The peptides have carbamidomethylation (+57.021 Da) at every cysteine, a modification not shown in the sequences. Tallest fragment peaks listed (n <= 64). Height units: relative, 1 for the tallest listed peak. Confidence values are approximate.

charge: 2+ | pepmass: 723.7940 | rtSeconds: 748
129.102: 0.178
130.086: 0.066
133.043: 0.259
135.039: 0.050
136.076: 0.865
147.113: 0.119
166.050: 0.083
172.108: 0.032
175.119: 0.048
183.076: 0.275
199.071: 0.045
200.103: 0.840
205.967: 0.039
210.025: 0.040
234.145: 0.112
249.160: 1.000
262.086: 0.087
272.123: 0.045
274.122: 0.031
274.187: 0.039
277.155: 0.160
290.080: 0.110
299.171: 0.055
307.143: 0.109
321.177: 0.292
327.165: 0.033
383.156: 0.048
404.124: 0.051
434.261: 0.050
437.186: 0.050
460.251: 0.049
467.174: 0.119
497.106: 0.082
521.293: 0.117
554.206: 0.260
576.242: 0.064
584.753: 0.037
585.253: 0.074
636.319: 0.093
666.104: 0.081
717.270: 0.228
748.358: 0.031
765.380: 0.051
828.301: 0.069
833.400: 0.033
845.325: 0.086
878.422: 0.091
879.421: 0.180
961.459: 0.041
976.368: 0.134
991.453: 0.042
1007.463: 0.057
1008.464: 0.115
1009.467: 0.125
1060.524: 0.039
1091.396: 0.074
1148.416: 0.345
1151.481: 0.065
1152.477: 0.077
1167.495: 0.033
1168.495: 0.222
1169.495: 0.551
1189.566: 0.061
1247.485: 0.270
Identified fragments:
  147.113 y1
  307.143 y2
  467.174 y3
  554.206 y4
  717.270 y5
  845.325 y6
  976.368 y7
  1091.396 y8
  1148.416 y9
  1247.485 y10
  200.103 b2
  299.171 b3
  129.102 y1-H2O
  130.086 y1-NH3
  828.301 y6-NH3
  183.076 b2-NH3
  172.108 a2
  272.123 int. VGD
  133.043 immonium C(cam)
  136.076 immonium Y
Candidates: {"AQVGDMQYSCCK": 0.99}
Mods: only the fixed ones
Precursor mass error: -0.2 ppm
Intensity explained: 48%
Cleavages seen: 10 of 11
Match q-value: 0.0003
Protein: Cyclin-I2 (CCNI2, Q6ZMN8)
Organism: Homo sapiens
Observed mass: 1445.573 Da
Further peaks fit a co-eluting peptide: YICENQDSISSK (2+, m/z 722.33): y2 234.145, b2 277.155, y3 321.177, y4 434.261, b3 437.186, y5 521.293, y6 636.319, y8 878.422, y9 1007.463, y10 1167.495

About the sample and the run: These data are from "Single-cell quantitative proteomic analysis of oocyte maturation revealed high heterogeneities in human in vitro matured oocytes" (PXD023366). Sample species: Homo sapiens. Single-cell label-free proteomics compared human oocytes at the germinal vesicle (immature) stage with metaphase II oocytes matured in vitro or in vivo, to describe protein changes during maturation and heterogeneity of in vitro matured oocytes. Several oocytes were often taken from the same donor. Sample conditions: material: oocyte (single cell); time: metaphase II; treatment: in vitro maturation. Enzyme: trypsin. MS/MS on Q Exactive HF, fragmentation by HCD.